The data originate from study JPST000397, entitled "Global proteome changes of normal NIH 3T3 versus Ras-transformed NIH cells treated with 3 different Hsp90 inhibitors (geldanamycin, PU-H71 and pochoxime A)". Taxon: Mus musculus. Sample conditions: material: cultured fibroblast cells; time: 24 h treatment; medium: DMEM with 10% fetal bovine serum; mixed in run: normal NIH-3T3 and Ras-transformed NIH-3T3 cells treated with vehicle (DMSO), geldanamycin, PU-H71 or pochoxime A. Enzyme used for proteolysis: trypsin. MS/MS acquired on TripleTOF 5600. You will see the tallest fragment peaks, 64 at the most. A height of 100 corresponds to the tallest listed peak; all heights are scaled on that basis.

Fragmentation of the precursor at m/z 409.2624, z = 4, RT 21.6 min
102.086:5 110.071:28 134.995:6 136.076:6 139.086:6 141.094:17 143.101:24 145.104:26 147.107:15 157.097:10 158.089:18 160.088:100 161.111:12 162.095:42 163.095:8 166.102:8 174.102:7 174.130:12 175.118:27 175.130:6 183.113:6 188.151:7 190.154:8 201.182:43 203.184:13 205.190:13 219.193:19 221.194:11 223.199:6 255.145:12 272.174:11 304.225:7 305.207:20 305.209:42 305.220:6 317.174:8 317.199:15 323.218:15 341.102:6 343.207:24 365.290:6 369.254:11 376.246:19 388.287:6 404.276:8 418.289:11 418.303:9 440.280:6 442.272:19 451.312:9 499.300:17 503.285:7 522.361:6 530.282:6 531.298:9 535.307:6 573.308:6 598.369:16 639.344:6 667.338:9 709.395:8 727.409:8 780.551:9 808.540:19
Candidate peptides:
* (+304.21)-AK(+304.21)VEVNIPR [0.90]
Elemental formula: C59[13C]14H128N20[15N]2O19
Theoretical neutral mass: 1633.0136 Da
Share of listed intensity explained: 16%
Backbone bonds with an ion: 7 of 8
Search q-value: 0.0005
Observed mass: 1633.020 Da
Residues whose order the peaks leave open: N6-I7
Identified fragments: {"175.118": "y1", "272.174": "y2", "499.300": "y4", "598.369": "y5", "727.409": "y6", "376.246": "b1", "808.540": "b2", "255.145": "y2-NH3", "709.395": "y6-H2O", "780.551": "a2"}